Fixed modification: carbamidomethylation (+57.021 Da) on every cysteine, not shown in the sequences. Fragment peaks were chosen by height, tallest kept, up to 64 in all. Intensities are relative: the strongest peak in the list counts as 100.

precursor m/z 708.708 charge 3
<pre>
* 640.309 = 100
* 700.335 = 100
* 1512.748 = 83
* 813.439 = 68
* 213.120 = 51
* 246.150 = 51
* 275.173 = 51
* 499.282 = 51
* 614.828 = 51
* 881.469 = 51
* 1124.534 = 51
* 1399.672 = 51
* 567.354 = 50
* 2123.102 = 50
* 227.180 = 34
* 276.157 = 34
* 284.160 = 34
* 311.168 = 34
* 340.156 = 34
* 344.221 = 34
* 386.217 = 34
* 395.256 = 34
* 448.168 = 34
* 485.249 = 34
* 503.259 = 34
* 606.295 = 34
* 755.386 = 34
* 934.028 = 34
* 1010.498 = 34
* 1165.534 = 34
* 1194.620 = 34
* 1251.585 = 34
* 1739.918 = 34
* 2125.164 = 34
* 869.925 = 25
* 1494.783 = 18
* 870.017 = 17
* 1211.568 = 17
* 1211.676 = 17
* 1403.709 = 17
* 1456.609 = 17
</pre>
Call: LGSQLLITSSQDQLHQEAR (confidence 99%)
Modified residues: none
Molecular formula: C89H150N28O32
Calculated mass: 2123.0971 Da
Explained intensity: 50%
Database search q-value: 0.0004
Precursor neutral mass: 2123.102 Da
Marked peaks:
* 227.180 = internal LL
* 246.150 = y2
* 386.217 = b4
* 485.249 = y4-H2O
* 499.282 = b5
* 503.259 = y4
* 606.295 = y10^2+
* 640.309 = y5
* 700.335 = y12^2+
* 813.439 = y14^2+
* 869.925 = y15^2+
* 881.469 = y7
* 1124.534 = y9
* 1211.568 = y10
* 1399.672 = y12
* 1494.783 = y13-H2O
* 1512.748 = y13

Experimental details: Digestion: trypsin.